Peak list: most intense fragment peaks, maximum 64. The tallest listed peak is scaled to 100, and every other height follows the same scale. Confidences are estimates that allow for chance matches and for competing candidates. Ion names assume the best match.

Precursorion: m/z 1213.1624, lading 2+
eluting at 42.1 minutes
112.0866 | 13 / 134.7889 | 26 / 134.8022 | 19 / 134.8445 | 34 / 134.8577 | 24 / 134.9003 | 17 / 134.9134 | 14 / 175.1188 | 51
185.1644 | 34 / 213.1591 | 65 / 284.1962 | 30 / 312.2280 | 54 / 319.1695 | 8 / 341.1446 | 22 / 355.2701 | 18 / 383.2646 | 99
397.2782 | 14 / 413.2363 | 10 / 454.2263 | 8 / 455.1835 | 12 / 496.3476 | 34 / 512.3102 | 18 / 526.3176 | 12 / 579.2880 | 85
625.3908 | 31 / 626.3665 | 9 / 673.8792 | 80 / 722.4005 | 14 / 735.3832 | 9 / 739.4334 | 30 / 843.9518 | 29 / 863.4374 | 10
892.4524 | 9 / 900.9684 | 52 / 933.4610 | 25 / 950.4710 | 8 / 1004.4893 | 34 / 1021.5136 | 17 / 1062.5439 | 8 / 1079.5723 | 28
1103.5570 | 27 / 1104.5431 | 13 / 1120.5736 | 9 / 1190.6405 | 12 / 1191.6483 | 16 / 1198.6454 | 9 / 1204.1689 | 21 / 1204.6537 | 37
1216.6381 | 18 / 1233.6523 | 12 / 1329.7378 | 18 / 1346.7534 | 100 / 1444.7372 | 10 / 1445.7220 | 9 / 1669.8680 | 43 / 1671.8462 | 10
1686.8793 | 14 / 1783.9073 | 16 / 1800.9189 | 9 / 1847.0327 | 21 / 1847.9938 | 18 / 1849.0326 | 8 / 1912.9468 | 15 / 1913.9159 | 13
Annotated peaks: 175.1188 = y1; 319.1695 = y3; 579.2880 = y5; 735.3832 = y6; 863.4374 = y7; 950.4710 = y8; 1021.5136 = y9; 1120.5736 = y10; 1233.6523 = y11; 1346.7534 = y12; 673.8792 = y12²⁺; 1686.8793 = y15; 843.9518 = y15²⁺; 1800.9189 = y16; 900.9684 = y16²⁺; 213.1591 = b2; 312.2280 = b3; 383.2646 = b4; 496.3476 = b5; 625.3908 = b6; 739.4334 = b7; 1079.5723 = b10; 1847.0327 = b17; 933.4610 = y8-NH3; 1004.4893 = y9-NH3; 1103.5570 = y10-NH3; 1216.6381 = y11-NH3; 1329.7378 = y12-NH3; 1444.7372 = y13-NH3; 1669.8680 = y15-NH3; 1783.9073 = y16-NH3; 892.4524 = y16-NH3²⁺; 1912.9468 = y17-NH3; 722.4005 = b7-NH3; 1062.5439 = b10-NH3; 185.1644 = a2; 355.2701 = a4; 1204.1689 = p-H2O²⁺; 1204.6537 = p-NH3²⁺; 284.1962 = internal IVA; 341.1446 = internal ENP; 397.2782 = internal IVAI; 413.2363 = internal VAIE; 454.2263 = internal IENP; 455.1835 = internal NPQD; 112.0866 = immonium R-NH3
Interpretation: VIVAIENPQDIIVASQRPYGSR
Match confidence: secure, 99%
Modified residues: none
Elemental formula: C107H177N31O33
Calculated monoisotopic mass: 2424.3125 Da
Mass error: -0.9 ppm
Intensity explained: 82%
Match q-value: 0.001
Order not fixed by the main ion series: V1-I2, P8-D10, P18-Y19, G20-S21

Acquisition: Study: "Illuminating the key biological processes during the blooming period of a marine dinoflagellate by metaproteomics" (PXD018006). Sample organism: Prorocentrum donghaiense. Sample conditions: material: cells (field phytoplankton); setting: coastal sea, dinoflagellate bloom area; extract: tryptic peptides, high-pH reversed-phase fraction. Cleavage enzyme: trypsin. Mass spectrometer: Q Exactive HF. Fragmentation method: HCD.